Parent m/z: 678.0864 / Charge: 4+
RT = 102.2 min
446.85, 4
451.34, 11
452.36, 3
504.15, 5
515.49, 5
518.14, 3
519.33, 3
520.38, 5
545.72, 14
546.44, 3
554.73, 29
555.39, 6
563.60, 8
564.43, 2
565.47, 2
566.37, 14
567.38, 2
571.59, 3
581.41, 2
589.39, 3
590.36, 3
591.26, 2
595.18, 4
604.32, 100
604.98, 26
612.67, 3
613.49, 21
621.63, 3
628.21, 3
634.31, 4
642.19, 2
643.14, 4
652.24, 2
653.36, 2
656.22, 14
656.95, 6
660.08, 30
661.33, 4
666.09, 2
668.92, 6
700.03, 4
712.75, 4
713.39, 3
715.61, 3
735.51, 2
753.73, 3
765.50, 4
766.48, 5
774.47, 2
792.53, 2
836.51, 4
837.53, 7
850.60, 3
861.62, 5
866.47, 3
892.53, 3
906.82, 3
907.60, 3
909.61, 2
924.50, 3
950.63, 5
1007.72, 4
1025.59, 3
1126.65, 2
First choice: [TMTpro]-MVEEVFSNAIDC[Carbamidomethyl]LSDEDK[TMTpro]
Estimated confidence: 0.90
Close rivals: nothing close
PTMs: a TMTpro tag on the N-terminus, carbamidomethylation on C12 and a TMTpro tag on K18
Formula: C103[13C]14H187N23[15N]4O41S2
Calculated monoisotopic mass: 2708.3170 Da
Precursor mass error: -0.2 ppm
Backbone bonds with an ion: 5 of 17
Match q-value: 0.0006
Source protein: Exosome RNA helicase MTR4 (MTREX, P42285)
Residues: 419-436
Precursor neutral mass: 2708.316 Da
Order not fixed by the main ion series: M1-V5, F6-S7, N8-A9, I10-E16
Explained peaks:
- 451.34: y1+
- 566.37: y2+
- 892.53: b5+
- 1126.65: b7+
- 656.22: b9++
- 452.36: y1+ isotope
- 567.38: y2+ isotope

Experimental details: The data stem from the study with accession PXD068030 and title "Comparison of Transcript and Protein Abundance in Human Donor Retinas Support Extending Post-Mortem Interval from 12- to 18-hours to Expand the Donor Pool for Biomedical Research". Material from Homo sapiens was analysed. Recorded for this sample: material: retina (macular punch inferior to fovea); mixed in multiplex: post-mortem interval 12 h and 18 h, 7 donors; fraction: high pH fraction 26% acetonitrile. Protein digestion was performed with trypsin. Acquisition details: instrument Orbitrap Eclipse, fragmentation CID. Fragments were measured at unit resolution, so match them within 0.5 m/z.